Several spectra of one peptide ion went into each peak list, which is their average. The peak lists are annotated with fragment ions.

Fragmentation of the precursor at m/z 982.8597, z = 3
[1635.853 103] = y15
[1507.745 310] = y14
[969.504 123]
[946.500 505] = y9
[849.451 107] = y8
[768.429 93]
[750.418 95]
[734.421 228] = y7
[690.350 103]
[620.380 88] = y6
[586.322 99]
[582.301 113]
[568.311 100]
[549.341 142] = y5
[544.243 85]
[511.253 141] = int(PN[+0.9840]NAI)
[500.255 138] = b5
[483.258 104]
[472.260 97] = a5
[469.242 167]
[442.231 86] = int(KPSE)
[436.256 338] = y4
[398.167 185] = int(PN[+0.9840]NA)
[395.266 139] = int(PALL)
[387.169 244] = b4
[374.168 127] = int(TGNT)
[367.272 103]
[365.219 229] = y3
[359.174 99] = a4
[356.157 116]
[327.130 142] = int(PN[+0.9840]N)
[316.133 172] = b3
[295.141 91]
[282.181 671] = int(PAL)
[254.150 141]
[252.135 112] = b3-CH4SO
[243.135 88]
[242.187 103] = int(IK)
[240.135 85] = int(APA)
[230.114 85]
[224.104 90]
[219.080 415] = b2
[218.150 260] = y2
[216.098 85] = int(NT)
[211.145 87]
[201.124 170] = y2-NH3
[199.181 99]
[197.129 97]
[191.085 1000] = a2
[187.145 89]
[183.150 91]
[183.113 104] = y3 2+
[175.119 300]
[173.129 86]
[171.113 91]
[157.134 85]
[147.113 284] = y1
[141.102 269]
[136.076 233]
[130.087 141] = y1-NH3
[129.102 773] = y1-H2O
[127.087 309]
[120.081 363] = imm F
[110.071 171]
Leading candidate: M[+15.9949]APALLTGNTIVIKPSEFTPN[+0.9840]NAIAFAK
Probability: 95%
Chemical formula: C134H216N32O40S; Explained intensity: 68%; Protein match: Lactaldehyde dehydrogenase (aldA, P25553); Protein positions: 163-190; Species: Escherichia coli; Stretches of unproven order: M1-A2, L6-I13, P15-T19

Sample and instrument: Organism: Escherichia coli. Fragmentation used: HCD.